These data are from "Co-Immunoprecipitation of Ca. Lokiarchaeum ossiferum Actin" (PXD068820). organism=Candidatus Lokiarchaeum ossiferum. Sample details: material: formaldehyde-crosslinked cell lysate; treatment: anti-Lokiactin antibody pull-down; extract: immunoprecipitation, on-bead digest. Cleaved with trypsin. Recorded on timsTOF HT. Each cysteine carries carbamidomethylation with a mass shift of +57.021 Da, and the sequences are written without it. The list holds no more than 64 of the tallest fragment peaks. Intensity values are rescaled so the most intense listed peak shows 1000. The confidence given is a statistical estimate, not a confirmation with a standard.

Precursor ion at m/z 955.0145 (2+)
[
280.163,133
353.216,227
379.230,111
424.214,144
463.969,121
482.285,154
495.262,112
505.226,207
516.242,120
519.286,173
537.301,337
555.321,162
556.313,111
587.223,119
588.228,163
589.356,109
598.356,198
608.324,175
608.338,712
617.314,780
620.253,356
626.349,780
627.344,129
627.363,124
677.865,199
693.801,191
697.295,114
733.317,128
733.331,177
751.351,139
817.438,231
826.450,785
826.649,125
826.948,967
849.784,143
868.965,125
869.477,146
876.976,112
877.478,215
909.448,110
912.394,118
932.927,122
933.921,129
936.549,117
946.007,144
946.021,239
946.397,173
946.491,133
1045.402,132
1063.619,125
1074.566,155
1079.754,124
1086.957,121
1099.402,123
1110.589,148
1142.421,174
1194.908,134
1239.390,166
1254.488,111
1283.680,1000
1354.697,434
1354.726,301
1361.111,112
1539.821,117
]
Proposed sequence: VGTPSIAPLVQLIDNDEK, strong
Formula: C84H141N21O29
Theoretical neutral mass: 1908.0204 Da
Bonds covered: 8 of 17
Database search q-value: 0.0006
Source protein: HEAT repeat domain-containing protein (NEF87_001299, A0ABY6HRA4)
Location: 157-174
Taxon: Candidatus Lokiarchaeum
Measured neutral mass: 1908.014 Da
Assigned peaks:
[
280.163,133 (n/a)
353.216,227 (n/a)
379.230,111 (n/a)
424.214,144 (n/a)
463.969,121 (n/a)
482.285,154 (n/a)
495.262,112 (n/a)
505.226,207 (y4)
516.242,120 (n/a)
519.286,173 (n/a)
537.301,337 (b6-H2O)
555.321,162 (b6)
556.313,111 (n/a)
587.223,119 (n/a)
588.228,163 (n/a)
589.356,109 (n/a)
598.356,198 (a7)
608.324,175 (n/a)
608.338,712 (b7-H2O)
617.314,780 (n/a)
620.253,356 (y5)
626.349,780 (b7)
627.344,129 (n/a)
627.363,124 (n/a)
677.865,199 (y12^2)
693.801,191 (n/a)
697.295,114 (n/a)
733.317,128 (n/a)
733.331,177 (y6)
751.351,139 (n/a)
817.438,231 (y15-H2O^2)
826.450,785 (y15^2)
826.649,125 (n/a)
826.948,967 (y15^2 iso1)
849.784,143 (n/a)
868.965,125 (n/a)
869.477,146 (n/a)
876.976,112 (y16^2)
877.478,215 (y16^2 iso1)
909.448,110 (n/a)
912.394,118 (n/a)
932.927,122 (n/a)
933.921,129 (n/a)
936.549,117 (n/a)
946.007,144 (parent-H2O^2)
946.021,239 (n/a)
946.397,173 (n/a)
946.491,133 (n/a)
1045.402,132 (n/a)
1063.619,125 (b11)
1074.566,155 (n/a)
1079.754,124 (n/a)
1086.957,121 (n/a)
1099.402,123 (n/a)
1110.589,148 (n/a)
1142.421,174 (n/a)
1194.908,134 (n/a)
1239.390,166 (n/a)
1254.488,111 (n/a)
1283.680,1000 (y11)
1354.697,434 (n/a)
1354.726,301 (y12)
1361.111,112 (n/a)
1539.821,117 (n/a)
]